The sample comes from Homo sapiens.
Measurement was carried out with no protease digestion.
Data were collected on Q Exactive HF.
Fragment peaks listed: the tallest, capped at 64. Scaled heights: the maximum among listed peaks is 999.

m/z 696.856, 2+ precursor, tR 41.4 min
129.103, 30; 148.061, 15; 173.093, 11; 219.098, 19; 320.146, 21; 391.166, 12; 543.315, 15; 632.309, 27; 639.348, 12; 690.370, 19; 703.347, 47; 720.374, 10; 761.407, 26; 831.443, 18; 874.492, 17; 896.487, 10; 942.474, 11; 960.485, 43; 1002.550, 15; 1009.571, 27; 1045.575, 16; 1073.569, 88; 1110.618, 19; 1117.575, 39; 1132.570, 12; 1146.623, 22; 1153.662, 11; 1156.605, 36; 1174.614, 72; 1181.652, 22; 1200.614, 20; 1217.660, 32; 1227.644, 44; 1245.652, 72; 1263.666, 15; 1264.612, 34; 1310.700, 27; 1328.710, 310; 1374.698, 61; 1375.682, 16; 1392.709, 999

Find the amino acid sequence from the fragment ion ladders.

Taking the precursor at m/z 696.856 with its charge of 2+, we get a neutral mass of 1391.697 Da.

With water plus a proton (19.018) as the starting point, the y ladder from the C-terminus reads:
y1 148.061: +129.043 = E
y2 219.098: +71.037 = A
y3 320.146: +101.048 = T
y 690.370: +370.224 = unidentified residues
y 761.407: +71.037 = A
y 874.492: +113.085 = L/I
y 1002.550: +128.058 = Q
y 1117.575: +115.025 = D
y 1264.612: +147.037 = M(+15.99)
MH+ - last y ion: 128.09 = K

b series, reading in from the N-terminus, initial value a proton (1.007):
b 391.166: +390.159 = unidentified residues
b 632.309: +241.143 = a gap that could be L/I + Q
b 703.347: +71.038 = A
b 831.443: +128.096 = K
b 960.485: +129.042 = E
b 1073.569: +113.084 = L/I
b 1174.614: +101.045 = T
b 1245.652: +71.038 = A
The last b ion falls 129.04 short of MH+ minus water, which corresponds to E

Matched peptide: KM(+15.99)DQLAKELTAE. Calculated mass: 1391.697 Da. The mass differences alone cannot distinguish L from I.

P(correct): 99%
Labelled peaks:
ion	m/z
precursor+	1392.709
b9+	1073.569
b10+	1174.614
b11+	1245.652
b6+	703.347
b11-H2O+	1227.644
b8+	960.485
y10+	1117.575
b10-H2O+	1156.605
y11+	1264.612
a11+	1217.660
b9-CH4SO+	1009.571
b5+	632.309
y7+	761.407
b11-CH4SO+	1181.652
a10+	1146.623
y3+	320.146
y11-CH4SO+	1200.614
y6+	690.370
b10-CH4SO+	1110.618
y2+	219.098
b7+	831.443
y8+	874.492
a9+	1045.575
y9+	1002.550
y1+	148.061
b6-CH4SO+	639.348
b3+	391.166
b8-H2O+	942.474
b8-CH4SO+	896.487